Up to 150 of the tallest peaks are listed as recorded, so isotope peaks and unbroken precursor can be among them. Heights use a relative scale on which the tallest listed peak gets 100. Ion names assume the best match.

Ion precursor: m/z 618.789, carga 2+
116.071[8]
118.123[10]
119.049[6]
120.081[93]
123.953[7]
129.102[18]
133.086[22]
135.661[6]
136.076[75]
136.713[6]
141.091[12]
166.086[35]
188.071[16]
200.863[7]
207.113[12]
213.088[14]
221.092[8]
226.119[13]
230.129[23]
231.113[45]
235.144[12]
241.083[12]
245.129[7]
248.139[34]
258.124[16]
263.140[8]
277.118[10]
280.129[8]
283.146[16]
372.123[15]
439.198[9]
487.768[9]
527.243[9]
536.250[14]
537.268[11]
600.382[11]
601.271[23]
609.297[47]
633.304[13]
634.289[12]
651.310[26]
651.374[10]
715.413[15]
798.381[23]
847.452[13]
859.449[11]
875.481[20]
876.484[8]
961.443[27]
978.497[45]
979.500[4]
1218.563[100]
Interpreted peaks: 166.086 = y1 +F | 280.129 = y2 +N | 537.268 = y4 +KE | 651.310 = y5 +N | 798.381 = y6 +F | 961.443 = y7 +Y | 439.198 = b3 +QFY | 536.250 = b8++ | 633.304 = y5-H2O | 634.289 = y5-NH3 | 258.124 = b2-H2O | 527.243 = b8-H2O++ | 248.139 = a2 | 120.081 = Imm-F | 136.076 = Imm-Y
ID: QFYFNKENF 0.99
Modifications: none
Chemical formula: C60H77N13O16
Calculated mass: 1235.5611 Da
Bond coverage: 6 of 8
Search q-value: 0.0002
Precursor neutral mass: 1235.563 Da

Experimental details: Sampled organism(s): Homo sapiens. Recorded for this sample: material: primary tumor tissue (sigmoid colon); clinical group: colon adenocarcinoma; extract: HLA class I peptides (W6/32 immunoprecipitation). Digestion: none; peptides measured without protease treatment. Acquisition was done on Orbitrap Ascend.